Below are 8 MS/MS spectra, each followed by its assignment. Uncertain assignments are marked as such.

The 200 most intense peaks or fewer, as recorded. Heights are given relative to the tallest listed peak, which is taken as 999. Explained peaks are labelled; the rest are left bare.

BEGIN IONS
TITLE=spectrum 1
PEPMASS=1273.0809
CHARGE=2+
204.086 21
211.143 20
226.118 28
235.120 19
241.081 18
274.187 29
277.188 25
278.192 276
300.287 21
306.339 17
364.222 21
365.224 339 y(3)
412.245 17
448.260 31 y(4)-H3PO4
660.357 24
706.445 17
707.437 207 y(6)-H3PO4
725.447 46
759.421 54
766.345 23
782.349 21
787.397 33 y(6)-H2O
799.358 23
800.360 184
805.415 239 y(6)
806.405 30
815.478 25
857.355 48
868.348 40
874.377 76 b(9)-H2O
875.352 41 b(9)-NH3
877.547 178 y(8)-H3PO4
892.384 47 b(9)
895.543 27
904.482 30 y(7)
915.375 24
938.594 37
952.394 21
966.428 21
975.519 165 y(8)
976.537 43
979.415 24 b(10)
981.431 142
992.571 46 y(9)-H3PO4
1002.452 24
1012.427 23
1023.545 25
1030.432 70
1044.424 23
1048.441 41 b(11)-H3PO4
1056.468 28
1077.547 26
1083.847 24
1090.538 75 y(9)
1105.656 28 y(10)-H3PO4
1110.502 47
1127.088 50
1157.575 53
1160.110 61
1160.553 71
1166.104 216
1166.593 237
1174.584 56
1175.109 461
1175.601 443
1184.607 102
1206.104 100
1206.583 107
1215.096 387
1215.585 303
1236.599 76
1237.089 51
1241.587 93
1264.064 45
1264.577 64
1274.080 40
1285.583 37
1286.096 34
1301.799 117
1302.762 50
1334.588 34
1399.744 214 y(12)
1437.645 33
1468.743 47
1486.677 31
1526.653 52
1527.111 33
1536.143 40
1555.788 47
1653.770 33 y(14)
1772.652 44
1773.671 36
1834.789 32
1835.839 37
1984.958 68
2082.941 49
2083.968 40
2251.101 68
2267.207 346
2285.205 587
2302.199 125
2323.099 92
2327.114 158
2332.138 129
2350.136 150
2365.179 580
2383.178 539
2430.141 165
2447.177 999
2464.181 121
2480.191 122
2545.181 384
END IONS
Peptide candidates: {"AGM[Oxidation]SSNQSISS[Phospho]PVLDAVPR[Label:13C(6)]T[Phospho]PSR[Label:13C(6)]": "good"}
PTMs: oxidation on M3, phosphorylation on S11, a heavy SILAC label on R19, phosphorylation on T20 and a heavy SILAC label on R23
Share of listed intensity explained: 15%
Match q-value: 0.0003
Order not shown by the fragments: A1-I9, P12-L14, P18-T20, P21-R23

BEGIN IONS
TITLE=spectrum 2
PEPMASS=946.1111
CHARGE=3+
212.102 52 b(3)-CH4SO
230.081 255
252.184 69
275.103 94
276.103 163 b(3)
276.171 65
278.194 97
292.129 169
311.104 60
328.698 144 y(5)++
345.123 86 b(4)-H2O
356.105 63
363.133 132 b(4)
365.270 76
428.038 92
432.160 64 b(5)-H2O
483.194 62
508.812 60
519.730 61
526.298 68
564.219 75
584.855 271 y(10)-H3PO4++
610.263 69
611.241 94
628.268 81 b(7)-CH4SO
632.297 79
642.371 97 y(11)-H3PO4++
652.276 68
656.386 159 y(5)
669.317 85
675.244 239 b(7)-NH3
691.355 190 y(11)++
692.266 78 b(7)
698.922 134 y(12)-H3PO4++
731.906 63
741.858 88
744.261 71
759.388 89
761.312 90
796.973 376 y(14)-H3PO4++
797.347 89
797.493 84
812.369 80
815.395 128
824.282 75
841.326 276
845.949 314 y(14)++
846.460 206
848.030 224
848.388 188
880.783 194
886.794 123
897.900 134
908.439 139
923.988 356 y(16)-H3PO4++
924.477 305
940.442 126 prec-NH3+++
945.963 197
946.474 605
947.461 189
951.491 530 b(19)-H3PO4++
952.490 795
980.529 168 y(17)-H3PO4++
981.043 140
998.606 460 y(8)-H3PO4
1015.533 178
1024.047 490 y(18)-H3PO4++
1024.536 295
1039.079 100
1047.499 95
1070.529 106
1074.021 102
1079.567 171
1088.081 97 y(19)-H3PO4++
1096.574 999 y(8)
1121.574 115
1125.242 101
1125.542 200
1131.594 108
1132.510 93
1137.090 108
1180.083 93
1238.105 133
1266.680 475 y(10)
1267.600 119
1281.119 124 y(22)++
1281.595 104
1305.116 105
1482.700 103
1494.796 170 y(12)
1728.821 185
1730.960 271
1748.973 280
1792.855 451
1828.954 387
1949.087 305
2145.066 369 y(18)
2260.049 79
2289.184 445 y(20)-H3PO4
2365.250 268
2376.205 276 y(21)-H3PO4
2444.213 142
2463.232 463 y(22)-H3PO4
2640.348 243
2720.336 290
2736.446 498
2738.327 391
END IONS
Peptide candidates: {"AGM[Oxidation]SSNQSISS[Phospho]PVLDAVPR[Label:13C(6)]T[Phospho]PSR[Label:13C(6)]ER[Label:13C(6)]": "good"}
PTMs: oxidation on M3, phosphorylation on S11, a heavy SILAC label on R19, phosphorylation on T20, a heavy SILAC label on R23 and a heavy SILAC label on R25
Share of listed intensity explained: 39%
Order not shown by the fragments: A1-M3, S5-Q7, S8-S11, P12-V13, A16-V17, P18-T20, P21-R25

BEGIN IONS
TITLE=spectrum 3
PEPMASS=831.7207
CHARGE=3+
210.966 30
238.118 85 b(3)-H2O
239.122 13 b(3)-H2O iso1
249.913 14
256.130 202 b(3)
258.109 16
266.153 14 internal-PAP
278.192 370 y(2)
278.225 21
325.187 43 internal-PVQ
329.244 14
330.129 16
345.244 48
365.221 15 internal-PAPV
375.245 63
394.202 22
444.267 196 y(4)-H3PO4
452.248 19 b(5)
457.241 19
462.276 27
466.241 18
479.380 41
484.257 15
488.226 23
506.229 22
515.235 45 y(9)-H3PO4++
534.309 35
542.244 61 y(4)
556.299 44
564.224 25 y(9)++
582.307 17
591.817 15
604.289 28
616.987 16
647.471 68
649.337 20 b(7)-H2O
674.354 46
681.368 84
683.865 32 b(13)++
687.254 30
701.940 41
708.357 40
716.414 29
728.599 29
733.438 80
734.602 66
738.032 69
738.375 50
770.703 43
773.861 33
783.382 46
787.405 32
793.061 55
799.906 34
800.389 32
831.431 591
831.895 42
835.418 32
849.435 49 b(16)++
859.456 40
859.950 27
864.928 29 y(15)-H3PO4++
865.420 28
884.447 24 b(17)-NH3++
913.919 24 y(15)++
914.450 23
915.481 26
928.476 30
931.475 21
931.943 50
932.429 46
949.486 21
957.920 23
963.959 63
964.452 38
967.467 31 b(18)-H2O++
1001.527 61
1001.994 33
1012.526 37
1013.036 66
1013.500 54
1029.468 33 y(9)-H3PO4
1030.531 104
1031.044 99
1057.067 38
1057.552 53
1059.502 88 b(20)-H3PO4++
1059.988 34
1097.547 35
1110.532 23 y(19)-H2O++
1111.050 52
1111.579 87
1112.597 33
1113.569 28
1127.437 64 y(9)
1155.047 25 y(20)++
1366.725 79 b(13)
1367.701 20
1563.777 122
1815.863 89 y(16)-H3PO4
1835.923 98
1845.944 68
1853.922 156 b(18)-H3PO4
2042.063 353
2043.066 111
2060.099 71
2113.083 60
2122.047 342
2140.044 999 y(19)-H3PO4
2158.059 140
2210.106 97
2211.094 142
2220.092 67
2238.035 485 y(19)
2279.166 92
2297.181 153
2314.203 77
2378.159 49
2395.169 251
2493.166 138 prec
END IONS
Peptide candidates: {"SPAPVQSPR[Label:13C(6)]PQSQPPHSS[Phospho]PS[Phospho]PR[Label:13C(6)]": "fair", "SPAPVQSPR[Label:13C(6)]PQSQPPHS[Phospho]SPS[Phospho]PR[Label:13C(6)]": "speculative"}

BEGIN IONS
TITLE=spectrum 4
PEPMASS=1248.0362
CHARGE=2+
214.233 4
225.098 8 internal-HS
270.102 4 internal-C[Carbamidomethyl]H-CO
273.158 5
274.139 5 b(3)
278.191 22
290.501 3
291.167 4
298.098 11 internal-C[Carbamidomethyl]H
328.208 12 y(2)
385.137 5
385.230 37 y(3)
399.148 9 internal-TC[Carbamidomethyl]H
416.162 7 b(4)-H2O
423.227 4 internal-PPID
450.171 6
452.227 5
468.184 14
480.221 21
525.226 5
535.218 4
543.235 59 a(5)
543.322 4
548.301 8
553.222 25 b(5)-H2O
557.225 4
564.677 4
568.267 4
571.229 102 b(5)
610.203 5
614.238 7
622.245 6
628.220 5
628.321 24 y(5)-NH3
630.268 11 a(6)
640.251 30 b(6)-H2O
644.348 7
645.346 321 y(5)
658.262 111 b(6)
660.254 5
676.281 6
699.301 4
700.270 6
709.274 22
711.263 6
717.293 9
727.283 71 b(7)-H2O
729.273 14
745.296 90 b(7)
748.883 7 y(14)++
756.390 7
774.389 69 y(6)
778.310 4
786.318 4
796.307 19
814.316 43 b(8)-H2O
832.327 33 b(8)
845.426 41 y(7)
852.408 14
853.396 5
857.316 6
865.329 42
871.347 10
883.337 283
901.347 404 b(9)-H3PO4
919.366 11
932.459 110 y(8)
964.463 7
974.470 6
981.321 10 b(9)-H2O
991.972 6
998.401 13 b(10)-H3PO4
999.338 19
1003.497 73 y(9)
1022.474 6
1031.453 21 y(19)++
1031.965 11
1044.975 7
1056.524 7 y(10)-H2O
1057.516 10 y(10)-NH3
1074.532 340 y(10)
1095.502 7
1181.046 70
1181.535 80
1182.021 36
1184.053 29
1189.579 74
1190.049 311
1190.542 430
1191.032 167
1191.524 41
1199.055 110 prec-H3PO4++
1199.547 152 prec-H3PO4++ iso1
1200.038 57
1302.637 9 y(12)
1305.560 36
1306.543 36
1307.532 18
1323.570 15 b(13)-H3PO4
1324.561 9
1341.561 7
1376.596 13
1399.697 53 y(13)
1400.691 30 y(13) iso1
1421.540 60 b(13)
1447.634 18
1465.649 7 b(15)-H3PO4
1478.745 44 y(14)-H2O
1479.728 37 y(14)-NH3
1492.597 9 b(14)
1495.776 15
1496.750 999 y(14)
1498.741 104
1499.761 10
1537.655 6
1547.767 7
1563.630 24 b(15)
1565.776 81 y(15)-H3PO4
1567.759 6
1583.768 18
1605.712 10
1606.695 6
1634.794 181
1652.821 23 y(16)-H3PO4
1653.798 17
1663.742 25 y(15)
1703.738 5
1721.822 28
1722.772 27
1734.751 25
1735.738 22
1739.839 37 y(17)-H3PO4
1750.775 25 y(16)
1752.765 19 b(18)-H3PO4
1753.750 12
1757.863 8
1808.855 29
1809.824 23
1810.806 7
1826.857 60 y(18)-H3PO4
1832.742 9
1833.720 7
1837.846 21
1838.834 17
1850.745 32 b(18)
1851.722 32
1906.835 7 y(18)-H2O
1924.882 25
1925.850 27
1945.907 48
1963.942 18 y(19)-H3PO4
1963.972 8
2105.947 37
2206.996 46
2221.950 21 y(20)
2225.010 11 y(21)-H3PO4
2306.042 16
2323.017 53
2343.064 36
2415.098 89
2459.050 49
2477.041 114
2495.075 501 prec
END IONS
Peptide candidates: {"TATC[Carbamidomethyl]HSSSS[Phospho]PPIDAASAEPYGFR[Label:13C(6)]": "firm"}
PTMs: carbamidomethylation on C4, phosphorylation on S9 and a heavy SILAC label on R23
Share of listed intensity explained: 58%
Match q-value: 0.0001
Order not shown by the fragments: T1-T3, I12-D13, P19-Y20, F22-R23

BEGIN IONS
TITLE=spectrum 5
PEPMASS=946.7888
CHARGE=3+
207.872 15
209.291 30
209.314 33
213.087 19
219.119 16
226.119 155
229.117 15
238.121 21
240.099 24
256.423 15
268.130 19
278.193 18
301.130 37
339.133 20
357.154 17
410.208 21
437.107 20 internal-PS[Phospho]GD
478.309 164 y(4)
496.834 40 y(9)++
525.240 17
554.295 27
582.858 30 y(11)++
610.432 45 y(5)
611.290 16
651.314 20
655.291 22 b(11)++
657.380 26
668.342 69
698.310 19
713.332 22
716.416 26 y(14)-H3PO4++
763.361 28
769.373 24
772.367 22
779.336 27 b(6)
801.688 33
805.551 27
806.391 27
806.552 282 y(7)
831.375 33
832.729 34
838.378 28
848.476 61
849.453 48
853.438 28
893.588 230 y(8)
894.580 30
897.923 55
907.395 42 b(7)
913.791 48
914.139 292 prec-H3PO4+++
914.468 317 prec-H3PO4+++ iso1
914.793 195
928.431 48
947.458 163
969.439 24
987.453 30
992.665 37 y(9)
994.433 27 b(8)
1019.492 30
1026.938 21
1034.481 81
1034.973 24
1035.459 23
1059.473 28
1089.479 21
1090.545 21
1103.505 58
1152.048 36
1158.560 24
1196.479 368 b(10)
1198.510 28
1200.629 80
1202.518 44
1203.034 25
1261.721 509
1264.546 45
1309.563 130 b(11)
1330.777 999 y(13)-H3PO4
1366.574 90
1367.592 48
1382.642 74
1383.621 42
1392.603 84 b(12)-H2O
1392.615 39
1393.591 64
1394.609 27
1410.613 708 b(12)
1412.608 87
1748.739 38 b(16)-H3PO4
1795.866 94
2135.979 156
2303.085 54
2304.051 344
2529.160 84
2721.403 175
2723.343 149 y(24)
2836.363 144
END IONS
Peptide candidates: {"DNEER[Label:13C(6)]EQSSDLTPS[Phospho]GDVSPVK[Label:2H(4)]PLSR[Label:13C(6)]": "firm"}
PTMs: a heavy SILAC label on R5, phosphorylation on S14, a SILAC label on K21 and a heavy SILAC label on R25
Share of listed intensity explained: 49%
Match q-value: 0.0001
Order not shown by the fragments: N2-E6, S9-D10, P13-S14, G15-D16, P19-V20, P22-R25

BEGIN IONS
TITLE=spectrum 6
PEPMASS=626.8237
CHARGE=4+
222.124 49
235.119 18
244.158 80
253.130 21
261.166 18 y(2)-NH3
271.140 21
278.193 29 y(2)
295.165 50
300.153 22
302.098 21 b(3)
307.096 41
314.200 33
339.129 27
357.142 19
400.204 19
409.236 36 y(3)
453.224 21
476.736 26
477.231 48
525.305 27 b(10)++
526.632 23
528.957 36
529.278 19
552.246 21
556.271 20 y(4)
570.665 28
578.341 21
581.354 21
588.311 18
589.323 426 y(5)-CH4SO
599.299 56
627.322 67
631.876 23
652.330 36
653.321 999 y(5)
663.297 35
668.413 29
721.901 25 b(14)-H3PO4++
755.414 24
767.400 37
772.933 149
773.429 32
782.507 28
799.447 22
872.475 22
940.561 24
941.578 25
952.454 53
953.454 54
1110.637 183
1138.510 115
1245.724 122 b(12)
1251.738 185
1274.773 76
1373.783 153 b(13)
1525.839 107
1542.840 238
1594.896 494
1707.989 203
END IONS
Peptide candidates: {"GDEK[Label:2H(4)]PVASVR[Label:13C(6)]PVQS[Phospho]TPIPM[Oxidation]MPR[Label:13C(6)]": "tentative", "GDEK[Label:2H(4)]PVASVR[Label:13C(6)]PVQST[Phospho]PIPM[Oxidation]MPR[Label:13C(6)]": "tentative", "GDEK[Label:2H(4)]PVASVR[Label:13C(6)]PVQS[Phospho]TPIPMM[Oxidation]PR[Label:13C(6)]": "speculative"}

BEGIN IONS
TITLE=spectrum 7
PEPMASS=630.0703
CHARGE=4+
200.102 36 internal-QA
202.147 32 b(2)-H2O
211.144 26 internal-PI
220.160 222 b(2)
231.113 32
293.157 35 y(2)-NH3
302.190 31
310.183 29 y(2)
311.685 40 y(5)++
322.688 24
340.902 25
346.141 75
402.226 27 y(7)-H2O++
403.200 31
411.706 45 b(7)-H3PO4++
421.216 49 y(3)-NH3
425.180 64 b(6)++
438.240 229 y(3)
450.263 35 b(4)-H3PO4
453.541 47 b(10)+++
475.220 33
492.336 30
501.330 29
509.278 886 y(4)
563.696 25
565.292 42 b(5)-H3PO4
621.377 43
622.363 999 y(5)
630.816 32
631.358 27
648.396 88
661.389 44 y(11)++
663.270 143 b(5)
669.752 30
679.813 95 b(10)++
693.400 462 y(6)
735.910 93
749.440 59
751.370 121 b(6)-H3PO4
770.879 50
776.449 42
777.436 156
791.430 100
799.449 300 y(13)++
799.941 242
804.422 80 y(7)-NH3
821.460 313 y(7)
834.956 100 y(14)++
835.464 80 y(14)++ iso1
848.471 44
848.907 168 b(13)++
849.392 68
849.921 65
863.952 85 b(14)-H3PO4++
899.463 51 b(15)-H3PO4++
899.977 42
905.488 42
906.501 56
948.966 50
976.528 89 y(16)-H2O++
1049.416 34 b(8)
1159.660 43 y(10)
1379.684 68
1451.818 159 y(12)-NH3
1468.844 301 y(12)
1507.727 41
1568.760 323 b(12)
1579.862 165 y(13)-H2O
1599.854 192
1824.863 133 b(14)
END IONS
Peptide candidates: {"SK[Label:2H(4)]T[Phospho]FDWAEFR[Label:13C(6)]PIQQALAQER[Label:13C(6)]": "good", "S[Phospho]K[Label:2H(4)]TFDWAEFR[Label:13C(6)]PIQQALAQER[Label:13C(6)]": "speculative"}
PTMs: a SILAC label on K2, phosphorylation on T3, a heavy SILAC label on R10 and a heavy SILAC label on R20
Share of listed intensity explained: 76%
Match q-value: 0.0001
Order not shown by the fragments: S1-K2, T3-D5, P11-I12, E19-R20

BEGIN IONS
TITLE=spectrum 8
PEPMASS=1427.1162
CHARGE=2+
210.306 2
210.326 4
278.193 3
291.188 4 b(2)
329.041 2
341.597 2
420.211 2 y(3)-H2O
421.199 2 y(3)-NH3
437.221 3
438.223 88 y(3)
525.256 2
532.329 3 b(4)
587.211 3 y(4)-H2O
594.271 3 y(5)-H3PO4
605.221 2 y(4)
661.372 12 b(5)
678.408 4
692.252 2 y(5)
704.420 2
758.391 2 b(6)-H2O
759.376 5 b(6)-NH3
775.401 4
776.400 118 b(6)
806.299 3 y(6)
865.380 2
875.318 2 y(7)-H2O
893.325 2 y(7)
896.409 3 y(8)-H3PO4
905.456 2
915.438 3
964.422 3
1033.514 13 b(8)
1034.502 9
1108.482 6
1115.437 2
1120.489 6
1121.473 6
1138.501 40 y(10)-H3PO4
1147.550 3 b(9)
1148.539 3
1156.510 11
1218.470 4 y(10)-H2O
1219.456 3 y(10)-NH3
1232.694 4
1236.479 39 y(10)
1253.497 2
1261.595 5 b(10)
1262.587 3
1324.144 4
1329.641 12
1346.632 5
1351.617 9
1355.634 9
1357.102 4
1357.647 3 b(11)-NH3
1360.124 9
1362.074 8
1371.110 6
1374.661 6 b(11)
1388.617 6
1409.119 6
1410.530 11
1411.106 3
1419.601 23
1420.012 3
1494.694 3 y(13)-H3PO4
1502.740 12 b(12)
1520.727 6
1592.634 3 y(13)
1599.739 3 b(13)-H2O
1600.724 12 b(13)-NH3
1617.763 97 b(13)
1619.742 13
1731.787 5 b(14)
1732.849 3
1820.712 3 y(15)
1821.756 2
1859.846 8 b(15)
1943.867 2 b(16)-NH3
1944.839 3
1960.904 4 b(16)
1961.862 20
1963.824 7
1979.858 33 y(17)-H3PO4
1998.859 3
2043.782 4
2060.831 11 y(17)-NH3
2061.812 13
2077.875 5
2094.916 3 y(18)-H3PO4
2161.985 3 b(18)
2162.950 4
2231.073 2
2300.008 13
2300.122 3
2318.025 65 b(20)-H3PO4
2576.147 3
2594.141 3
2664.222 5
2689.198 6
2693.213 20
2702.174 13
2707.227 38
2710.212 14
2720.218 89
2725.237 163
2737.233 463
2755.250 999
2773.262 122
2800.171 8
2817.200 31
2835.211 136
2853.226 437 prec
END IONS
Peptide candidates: {"R[Label:13C(6)]QLQEDQENNLQDNQTSNSS[Phospho]PC[Carbamidomethyl]R[Label:13C(6)]": "fair", "R[Label:13C(6)]QLQEDQENNLQDNQTS[Phospho]NSSPC[Carbamidomethyl]R[Label:13C(6)]": "speculative", "R[Label:13C(6)]QLQEDQENNLQDNQTSNS[Phospho]SPC[Carbamidomethyl]R[Label:13C(6)]": "speculative", "R[Label:13C(6)]QLQEDQENNLQDNQT[Phospho]SNSSPC[Carbamidomethyl]R[Label:13C(6)]": "speculative"}

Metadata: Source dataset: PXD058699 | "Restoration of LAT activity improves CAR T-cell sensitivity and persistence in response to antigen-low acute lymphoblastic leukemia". The sample analysed here came from Homo sapiens. Proteins were cut into peptides with trypsin. These spectra were measured on Q Exactive HF-X. Fragment m/z values are singly charged equivalents where a charge could be assigned, and as recorded otherwise.